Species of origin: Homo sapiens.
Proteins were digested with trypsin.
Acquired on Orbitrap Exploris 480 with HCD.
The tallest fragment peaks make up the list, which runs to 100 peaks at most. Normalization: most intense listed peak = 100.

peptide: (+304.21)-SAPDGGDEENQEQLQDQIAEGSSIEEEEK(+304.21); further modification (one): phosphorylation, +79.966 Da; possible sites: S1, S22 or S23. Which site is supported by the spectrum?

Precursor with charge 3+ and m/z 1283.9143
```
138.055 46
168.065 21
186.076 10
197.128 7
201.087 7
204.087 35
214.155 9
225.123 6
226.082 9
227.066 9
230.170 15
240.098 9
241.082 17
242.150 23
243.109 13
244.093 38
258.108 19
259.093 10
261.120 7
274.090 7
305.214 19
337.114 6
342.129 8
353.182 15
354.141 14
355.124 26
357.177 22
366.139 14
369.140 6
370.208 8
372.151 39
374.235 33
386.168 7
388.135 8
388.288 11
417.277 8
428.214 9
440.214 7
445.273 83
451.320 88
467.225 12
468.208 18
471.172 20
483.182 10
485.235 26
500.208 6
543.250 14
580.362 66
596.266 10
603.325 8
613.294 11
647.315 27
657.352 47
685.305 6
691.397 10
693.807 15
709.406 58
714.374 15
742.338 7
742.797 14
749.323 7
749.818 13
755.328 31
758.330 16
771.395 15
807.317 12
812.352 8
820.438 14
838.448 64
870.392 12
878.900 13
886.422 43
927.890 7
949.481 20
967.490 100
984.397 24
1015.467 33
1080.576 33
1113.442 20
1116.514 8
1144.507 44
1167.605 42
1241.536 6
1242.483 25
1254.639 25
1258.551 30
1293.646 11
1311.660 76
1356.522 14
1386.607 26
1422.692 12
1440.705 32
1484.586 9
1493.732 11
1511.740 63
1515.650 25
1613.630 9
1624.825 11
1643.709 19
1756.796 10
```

On the basis of y9 at 1311.660, y10 at 1440.705 and y11 at 1511.740, the site that fits is S1, not S22. The assignment to S1 agrees with y7 at 1167.605, y9 at 1311.660 and y11 at 1511.740, while the assignment to S23 does not. The modification is assigned to S1: (+304.21)-S(+79.97)APDGGDEENQEQLQDQIAEGSSIEEEEK(+304.21).

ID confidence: 99%
Fragment annotation:
m/z 201.087: int AE
m/z 214.155: int QL-CO
m/z 226.082: int EN-H2O
m/z 240.098: int QE-H2O
m/z 241.082: int EE-H2O
m/z 242.150: int QL
m/z 243.109: int NQ
m/z 244.093: int EN
m/z 258.108: int QE
m/z 259.093: int EE
m/z 305.214: cleaved tag
m/z 354.141: int ENQ-H2O
m/z 357.177: int LQD
m/z 370.208: int QLQ
m/z 372.151: int ENQ
m/z 386.168: int QEQ
m/z 388.135: int EEE
m/z 428.214: int DQIA
m/z 445.273: b2-H3PO4
m/z 451.320: y1
m/z 485.235: int QLQD
m/z 500.208: int NQEQ
m/z 543.250: b2
m/z 580.362: y2
m/z 657.352: b4-H3PO4
m/z 691.397: y3-H2O
m/z 709.406: y3
m/z 714.374: b5-H3PO4
m/z 755.328: b4
m/z 771.395: b6-H3PO4
m/z 812.352: b5
m/z 820.438: y4-H2O
m/z 838.448: y4
m/z 886.422: b7-H3PO4
m/z 949.481: y5-H2O
m/z 967.490: y5
m/z 984.397: b7
m/z 1015.467: b8-H3PO4
m/z 1080.576: y6
m/z 1113.442: b8
m/z 1144.507: b9-H3PO4
m/z 1167.605: y7
m/z 1242.483: b9
m/z 1254.639: y8
m/z 1258.551: b10-H3PO4
m/z 1293.646: y9-H2O
m/z 1311.660: y9
m/z 1356.522: b10
m/z 1386.607: b11-H3PO4
m/z 1422.692: y10-H2O
m/z 1440.705: y10
m/z 1484.586: b11
m/z 1493.732: y11-H2O
m/z 1511.740: y11
m/z 1515.650: b12-H3PO4
m/z 1613.630: b12
m/z 1624.825: y12
m/z 1643.709: b13-H3PO4
m/z 1756.796: b14-H3PO4